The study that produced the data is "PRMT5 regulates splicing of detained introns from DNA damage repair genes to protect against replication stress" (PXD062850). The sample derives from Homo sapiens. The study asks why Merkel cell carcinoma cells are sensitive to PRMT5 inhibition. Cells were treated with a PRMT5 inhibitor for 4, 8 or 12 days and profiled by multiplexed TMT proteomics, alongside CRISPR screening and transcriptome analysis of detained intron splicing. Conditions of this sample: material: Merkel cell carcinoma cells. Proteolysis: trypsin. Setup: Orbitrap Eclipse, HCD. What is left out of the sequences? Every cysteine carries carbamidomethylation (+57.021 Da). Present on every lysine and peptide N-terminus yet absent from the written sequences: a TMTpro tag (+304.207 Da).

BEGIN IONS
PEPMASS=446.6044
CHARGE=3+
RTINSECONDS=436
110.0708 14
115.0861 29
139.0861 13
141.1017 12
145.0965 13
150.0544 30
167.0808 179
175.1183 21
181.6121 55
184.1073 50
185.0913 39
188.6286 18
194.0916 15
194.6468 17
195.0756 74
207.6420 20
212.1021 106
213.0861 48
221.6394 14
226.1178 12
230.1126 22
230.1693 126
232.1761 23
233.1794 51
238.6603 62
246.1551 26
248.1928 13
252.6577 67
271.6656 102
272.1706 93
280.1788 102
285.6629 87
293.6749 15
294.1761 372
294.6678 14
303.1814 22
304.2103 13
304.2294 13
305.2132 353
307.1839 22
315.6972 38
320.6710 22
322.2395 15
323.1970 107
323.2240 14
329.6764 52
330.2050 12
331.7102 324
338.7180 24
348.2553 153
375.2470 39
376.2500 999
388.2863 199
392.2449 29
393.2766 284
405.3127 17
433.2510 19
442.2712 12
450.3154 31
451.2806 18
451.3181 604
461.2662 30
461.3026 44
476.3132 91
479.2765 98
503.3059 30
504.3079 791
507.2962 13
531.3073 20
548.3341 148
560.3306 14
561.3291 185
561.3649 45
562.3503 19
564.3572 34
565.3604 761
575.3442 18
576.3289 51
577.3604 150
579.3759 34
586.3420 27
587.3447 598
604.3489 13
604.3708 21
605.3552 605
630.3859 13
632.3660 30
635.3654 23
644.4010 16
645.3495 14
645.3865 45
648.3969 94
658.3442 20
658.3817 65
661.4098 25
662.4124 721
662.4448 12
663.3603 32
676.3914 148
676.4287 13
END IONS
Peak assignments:
b1: 376.2500
b2: 504.3079
y2: 565.3604
y3: 662.4124
b3: 605.3552
y1: 451.3181
b3-18: 587.3447
cleaved tag: 305.2132
y3(2+): 331.7102
a1: 348.2553
a3: 577.3604
y2-17: 548.3341
b4: 676.3914
y3-17(2+): 323.1970
int. PN: 212.1021
a4: 648.3969
a2: 476.3132
b4-18: 658.3817
int. PN-28: 184.1073
y3-17: 645.3865
int. QT: 230.1126
y3-18: 644.4010
First choice: AQTAPNK (prob. 0.99)
PTMs: only the fixed ones; Formula: C46[13C]14H102N12[15N]4O17; Mass error: -3.5 ppm; Explained intensity: 66%; Protein's organism: Homo sapiens; Order not fixed by the main ion series: none